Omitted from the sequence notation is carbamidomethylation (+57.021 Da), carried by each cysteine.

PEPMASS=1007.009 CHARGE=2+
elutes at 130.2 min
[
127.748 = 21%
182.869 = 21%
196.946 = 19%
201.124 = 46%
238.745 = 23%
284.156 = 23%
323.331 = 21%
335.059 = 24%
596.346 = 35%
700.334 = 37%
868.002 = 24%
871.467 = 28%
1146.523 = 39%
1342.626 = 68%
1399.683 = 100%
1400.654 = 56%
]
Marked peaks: [(596.346, "y6"), (871.467, "y9 +TSS"), (1146.523, "y11 +CD"), (1342.626, "y13 +PV"), (1399.683, "y14 +G"), (700.334, "y14++"), (201.124, "b2 +TV")]
Top candidate: TVVGGSLGPVCDTSSPGIGPR [90%]
Calculated mass: 2011.9997 Da
Matched intensity: 60%
Bonds covered: 6 of 20
Protein's organism: Physcomitrium patens
Measured neutral mass: 2012.003 Da
Specificity: one end was not made by the enzyme
Residues the ladder does not order: T1-V2, V3-L7, P9-V10, C11-D12, T13-S15, P16-R21

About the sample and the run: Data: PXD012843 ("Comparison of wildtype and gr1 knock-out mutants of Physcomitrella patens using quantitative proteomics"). Organism: Physcomitrium patens. Digested with trypsin. Run on Q Exactive, fragmented with HCD.